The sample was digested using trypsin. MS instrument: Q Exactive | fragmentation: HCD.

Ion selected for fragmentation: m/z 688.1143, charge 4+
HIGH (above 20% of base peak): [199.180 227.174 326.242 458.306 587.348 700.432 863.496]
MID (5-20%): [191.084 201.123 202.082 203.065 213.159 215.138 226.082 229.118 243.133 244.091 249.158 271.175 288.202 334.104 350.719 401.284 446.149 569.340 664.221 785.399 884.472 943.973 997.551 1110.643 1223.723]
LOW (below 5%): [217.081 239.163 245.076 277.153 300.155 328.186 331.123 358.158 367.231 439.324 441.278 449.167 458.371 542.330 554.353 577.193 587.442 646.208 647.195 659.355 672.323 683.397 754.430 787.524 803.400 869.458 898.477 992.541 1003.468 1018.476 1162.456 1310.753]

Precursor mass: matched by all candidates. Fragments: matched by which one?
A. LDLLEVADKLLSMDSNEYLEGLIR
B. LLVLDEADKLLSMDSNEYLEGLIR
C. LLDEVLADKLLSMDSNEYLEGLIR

It is B, LLVLDEADKLLSMDSNEYLEGLIR.

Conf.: 99%
Labelled peaks: 288.202 y2, 401.284 y3, 458.306 y4, 587.348 y5, 700.432 y6, 350.719 y6^2, 863.496 y7, 992.541 y8, 227.174 b2, 326.242 b3, 439.324 b4, 554.353 b5, 683.397 b6, 754.430 b7, 869.458 b8, 997.551 b9, 1110.643 b10, 1223.723 b11, 1310.753 b12, 943.973 b17^2, 271.175 y2-NH3, 441.278 y4-NH3, 569.340 y5-H2O, 199.180 a2, 201.123 LS internal, 202.082 SN internal, 203.065 DS internal, 213.159 LV internal, 215.138 LE-CO internal, 217.081 DE-CO internal, 226.082 NE-H2O internal, 229.118 LD internal, 243.133 LE internal, 244.091 NE internal, 245.076 DE internal, 249.158 YL-CO internal, 277.153 YL internal, 300.155 LEG internal, 328.186 VLD internal, 331.123 SNE internal, 334.104 SMD internal, 358.158 LDE internal, 446.149 DSNE internal